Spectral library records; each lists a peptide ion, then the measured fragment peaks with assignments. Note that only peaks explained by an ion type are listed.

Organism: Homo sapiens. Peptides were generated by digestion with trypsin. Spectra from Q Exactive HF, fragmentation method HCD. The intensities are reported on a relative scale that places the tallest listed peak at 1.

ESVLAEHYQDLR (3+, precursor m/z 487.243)
110.071 | 0.095 imm. H
175.118 | 0.111 y1
189.086 | 0.060 a2
199.071 | 0.082 b2-H2O
249.097 | 0.079 int EH-H2O
267.108 | 0.072 int EH
288.202 | 1.000 y2
298.139 | 0.057 b3-H2O
338.146 | 0.117 int AEH
403.229 | 0.066 y3
416.208 | 0.375 y6++
471.724 | 0.122 y7-H2O++
480.730 | 0.131 y7++
516.249 | 0.535 y8++
531.288 | 0.216 y4
544.216 | 0.110 int HYQD
572.791 | 0.500 y9++
622.328 | 0.066 y10++
694.351 | 0.405 y5
831.413 | 0.167 y6
960.449 | 0.065 y7
1031.489 | 0.061 y8
Confidence: 99%

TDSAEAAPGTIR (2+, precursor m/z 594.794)
131.081 | 0.063 int SA-CO
159.076 | 0.094 int SA
175.118 | 0.106 y1
189.086 | 0.148 a2
201.087 | 0.074 int AE
217.081 | 0.363 b2
256.128 | 0.055 int PGT
270.108 | 0.046 int SAE-H2O
272.124 | 0.045 int AEA
286.103 | 0.275 b3-H2O
288.118 | 0.091 int SAE
304.113 | 0.193 b3
357.140 | 0.142 b4-H2O
375.150 | 0.049 b4
446.271 | 0.044 y4
486.182 | 0.064 b5-H2O
526.298 | 0.147 y5-NH3
543.324 | 1.000 y5
557.220 | 0.048 b6-H2O
614.361 | 0.569 y6
685.397 | 0.940 y7
796.429 | 0.076 y8-H2O
814.439 | 0.598 y8
885.475 | 0.285 y9
954.500 | 0.043 y10-H2O
972.506 | 0.362 y10
Confidence: 99%